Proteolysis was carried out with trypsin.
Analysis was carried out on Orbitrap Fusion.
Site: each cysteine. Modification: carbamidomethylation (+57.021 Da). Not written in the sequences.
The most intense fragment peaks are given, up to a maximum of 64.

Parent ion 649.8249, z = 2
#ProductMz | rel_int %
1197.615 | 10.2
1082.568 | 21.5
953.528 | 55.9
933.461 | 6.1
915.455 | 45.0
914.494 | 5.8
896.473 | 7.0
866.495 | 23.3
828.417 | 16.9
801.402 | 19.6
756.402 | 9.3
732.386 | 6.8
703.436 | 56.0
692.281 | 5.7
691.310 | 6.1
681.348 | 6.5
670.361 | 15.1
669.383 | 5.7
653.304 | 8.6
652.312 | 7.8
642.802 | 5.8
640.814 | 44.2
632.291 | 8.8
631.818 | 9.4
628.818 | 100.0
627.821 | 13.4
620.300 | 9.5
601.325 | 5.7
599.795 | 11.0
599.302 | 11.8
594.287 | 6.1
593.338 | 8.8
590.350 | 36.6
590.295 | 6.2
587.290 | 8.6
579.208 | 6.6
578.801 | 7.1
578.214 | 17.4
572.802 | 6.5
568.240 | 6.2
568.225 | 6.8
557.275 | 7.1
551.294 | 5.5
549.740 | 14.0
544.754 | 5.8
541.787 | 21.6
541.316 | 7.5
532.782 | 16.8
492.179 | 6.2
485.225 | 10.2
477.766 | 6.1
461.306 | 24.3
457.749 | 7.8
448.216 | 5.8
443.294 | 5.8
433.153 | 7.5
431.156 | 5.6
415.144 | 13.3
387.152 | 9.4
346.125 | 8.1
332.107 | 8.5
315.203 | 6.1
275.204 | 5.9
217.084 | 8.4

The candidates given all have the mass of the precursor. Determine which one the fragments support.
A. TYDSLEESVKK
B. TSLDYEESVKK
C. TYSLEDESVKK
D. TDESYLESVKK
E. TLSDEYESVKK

D
b and y ions matched to peaks: 5 for A, 5 for B, 6 for C, 13 for D and 5 for E.

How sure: 99%
Assignments:
275.204 y2
461.306 y4
590.350 y5
703.436 y6
866.495 y7
953.528 y8
1082.568 y9
541.787 y9(2+)
1197.615 y10
599.302 y10(2+)
217.084 b2
346.125 b3
433.153 b4
443.294 y4-18
532.782 y9-18(2+)
590.295 y10-18(2+)
415.144 b4-18
578.214 b5-18
640.814 parent-18(2+)
315.203 int SVK
332.107 int DES